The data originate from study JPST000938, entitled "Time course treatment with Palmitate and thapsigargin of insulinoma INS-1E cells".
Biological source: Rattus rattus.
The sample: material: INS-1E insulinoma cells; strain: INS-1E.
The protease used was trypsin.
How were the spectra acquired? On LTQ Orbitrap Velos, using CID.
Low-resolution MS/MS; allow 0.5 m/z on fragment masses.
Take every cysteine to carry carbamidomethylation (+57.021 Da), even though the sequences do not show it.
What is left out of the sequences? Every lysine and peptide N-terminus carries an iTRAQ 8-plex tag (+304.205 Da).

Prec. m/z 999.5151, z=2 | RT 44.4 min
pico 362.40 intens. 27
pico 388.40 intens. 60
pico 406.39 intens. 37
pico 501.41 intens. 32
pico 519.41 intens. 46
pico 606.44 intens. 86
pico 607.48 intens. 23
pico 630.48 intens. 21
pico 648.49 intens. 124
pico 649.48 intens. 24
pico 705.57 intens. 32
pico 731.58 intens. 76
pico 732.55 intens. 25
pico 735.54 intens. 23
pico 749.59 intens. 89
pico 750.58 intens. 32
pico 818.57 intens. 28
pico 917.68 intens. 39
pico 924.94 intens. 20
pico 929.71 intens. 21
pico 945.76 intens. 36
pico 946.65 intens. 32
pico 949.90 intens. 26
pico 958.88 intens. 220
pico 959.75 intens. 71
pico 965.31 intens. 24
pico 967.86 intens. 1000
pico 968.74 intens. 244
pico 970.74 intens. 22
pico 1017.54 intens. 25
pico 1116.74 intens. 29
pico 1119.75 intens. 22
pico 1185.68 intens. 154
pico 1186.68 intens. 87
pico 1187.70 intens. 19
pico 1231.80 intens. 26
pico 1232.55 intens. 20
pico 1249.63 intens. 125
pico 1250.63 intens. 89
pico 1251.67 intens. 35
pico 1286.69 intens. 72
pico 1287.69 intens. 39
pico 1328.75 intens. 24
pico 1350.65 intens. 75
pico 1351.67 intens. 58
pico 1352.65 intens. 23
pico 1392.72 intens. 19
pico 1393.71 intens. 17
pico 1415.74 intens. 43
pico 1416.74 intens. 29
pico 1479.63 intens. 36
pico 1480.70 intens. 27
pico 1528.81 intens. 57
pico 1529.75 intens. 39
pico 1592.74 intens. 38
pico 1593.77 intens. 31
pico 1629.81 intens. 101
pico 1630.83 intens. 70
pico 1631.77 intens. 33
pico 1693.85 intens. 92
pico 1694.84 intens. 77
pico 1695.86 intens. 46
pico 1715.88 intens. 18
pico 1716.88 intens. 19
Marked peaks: 406.39 = b1, 501.41 = b2-H2O, 519.41 = b2, 606.44 = y5, 607.48 = y5 13C, 630.48 = b3-H2O, 648.49 = b3, 649.48 = b3 13C, 731.58 = b4-H2O, 732.55 = b4-H2O 13C, 735.54 = y6, 749.59 = b4, 750.58 = b4 13C, 818.57 = a5, 917.68 = b6, 970.74 = b7-H2O, 1116.74 = b8, 1231.80 = y11-H2O, 1232.55 = y11-NH3, 1249.63 = y11, 1250.63 = y11 13C, 1350.65 = y12, 1351.67 = y12 13C, 1392.72 = b10, 1393.71 = b10 13C
Possible identities:
  TLETPAAQM(ox)EGFLNR, probability 99%
Chemical formula: C79[13C]7H140N23[15N]O28S
Calculated monoisotopic mass: 1997.0195 Da
Error: -1.9 ppm
Intensity explained: 28%
Backbone bonds with an ion: 8 of 14
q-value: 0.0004
Neutral mass: 1997.016 Da
Order taken from the database: P5-A6, A7-Q8, G11-R15